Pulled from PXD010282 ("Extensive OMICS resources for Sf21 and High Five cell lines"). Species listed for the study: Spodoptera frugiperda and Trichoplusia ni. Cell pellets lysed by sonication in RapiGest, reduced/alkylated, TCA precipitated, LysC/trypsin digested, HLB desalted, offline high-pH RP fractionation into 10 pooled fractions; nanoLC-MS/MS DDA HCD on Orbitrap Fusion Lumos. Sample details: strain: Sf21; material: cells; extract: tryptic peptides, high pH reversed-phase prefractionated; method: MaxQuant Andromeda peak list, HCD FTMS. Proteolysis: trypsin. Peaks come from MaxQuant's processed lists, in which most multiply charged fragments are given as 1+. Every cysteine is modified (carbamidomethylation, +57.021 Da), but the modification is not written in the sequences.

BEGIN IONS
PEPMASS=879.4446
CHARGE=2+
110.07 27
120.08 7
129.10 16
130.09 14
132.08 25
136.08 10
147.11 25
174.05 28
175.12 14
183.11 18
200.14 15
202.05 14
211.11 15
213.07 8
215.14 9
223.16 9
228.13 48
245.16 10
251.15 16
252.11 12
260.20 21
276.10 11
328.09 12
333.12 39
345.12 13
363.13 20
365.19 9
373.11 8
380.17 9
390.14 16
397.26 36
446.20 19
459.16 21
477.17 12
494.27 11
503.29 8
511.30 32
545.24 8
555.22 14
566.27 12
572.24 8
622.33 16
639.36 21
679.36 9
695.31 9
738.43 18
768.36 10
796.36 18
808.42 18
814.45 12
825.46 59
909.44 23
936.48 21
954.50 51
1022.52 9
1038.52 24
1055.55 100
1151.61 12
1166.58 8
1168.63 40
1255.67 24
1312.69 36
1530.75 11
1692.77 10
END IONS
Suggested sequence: INW(+31.99)GSLTESVQNHIK
P(correct): 0.90
Competing matches: none in contention
Monoisotopic mass: 1756.8744 Da; Error: +0.1 ppm; Explained intensity: 72%; Cleavages seen: 13 of 14
What each peak is: 110.07 -> imm H, 129.10 -> y1-18, 130.09 -> y1-17, 147.11 -> y1, 200.14 -> a2, 211.11 -> b2-17, 215.14 -> int(LT), 223.16 -> int(HI-28), 228.13 -> b2, 251.15 -> int(HI), 252.11 -> int(NH), 260.20 -> y2, 276.10 -> int(W(+31.99)G), 333.12 -> int(NW(+31.99)), 345.12 -> int(W(+31.99)GS-18), 363.13 -> int(W(+31.99)GS), 365.19 -> int(NHI), 380.17 -> int(QNH), 390.14 -> int(NW(+31.99)G), 397.26 -> y3, 446.20 -> b3, 477.17 -> int(NW(+31.99)GS), 494.27 -> y4-17, 511.30 -> y4, 572.24 -> b5-18, 622.33 -> y5-17, 639.36 -> y5, 738.43 -> y6, 825.46 -> y7, 936.48 -> y8-18, 954.50 -> y8, 1038.52 -> y9-17, 1055.55 -> y9, 1151.61 -> y10-17, 1168.63 -> y10, 1255.67 -> y11, 1312.69 -> y12, 1530.75 -> y13